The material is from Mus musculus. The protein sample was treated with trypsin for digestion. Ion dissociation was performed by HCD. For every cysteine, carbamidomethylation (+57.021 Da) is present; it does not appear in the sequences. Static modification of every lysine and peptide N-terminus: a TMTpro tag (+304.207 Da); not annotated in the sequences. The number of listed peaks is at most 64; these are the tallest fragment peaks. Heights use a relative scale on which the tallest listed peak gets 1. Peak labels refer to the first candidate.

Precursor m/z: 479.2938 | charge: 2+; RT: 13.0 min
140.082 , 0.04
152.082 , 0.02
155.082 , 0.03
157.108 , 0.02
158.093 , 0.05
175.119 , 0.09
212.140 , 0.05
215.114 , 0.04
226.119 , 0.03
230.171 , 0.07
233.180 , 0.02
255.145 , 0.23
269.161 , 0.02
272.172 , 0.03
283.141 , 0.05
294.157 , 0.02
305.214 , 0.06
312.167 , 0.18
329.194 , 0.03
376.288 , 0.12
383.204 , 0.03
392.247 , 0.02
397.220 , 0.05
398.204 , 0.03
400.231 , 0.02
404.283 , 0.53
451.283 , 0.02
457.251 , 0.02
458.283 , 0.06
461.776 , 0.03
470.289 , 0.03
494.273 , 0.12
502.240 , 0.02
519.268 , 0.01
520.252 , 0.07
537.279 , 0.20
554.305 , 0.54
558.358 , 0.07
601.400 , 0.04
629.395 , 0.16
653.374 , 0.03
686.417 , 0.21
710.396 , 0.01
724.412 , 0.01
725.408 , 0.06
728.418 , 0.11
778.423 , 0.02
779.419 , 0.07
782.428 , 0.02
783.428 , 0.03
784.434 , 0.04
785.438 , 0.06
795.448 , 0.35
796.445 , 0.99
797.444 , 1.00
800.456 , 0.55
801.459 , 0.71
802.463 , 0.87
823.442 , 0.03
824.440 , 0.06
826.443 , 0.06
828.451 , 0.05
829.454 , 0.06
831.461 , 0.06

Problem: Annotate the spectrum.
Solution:
- 175.12: y1
- 272.17: y2
- 329.19: y3
- 400.23: y4
- 457.25: y5
- 554.31: y6
- 404.28: b1
- 558.36: b3
- 629.40: b4
- 686.42: b5
- 157.11: y1-H2O
- 158.09: y1-NH3
- 255.15: y2-NH3
- 312.17: y3-NH3
- 383.20: y4-NH3
- 537.28: y6-NH3
- 376.29: a1
- 601.40: a4
- 470.29: prec-H2O(2+)
- 226.12: internal-PGA
- 283.14: internal-PGAG
- 305.21: intact tag

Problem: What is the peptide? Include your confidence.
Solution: VPGAGPR, 0.99

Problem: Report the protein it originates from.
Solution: Intercellular adhesion molecule 5 (Icam5, Q60625), residues 144 to 150.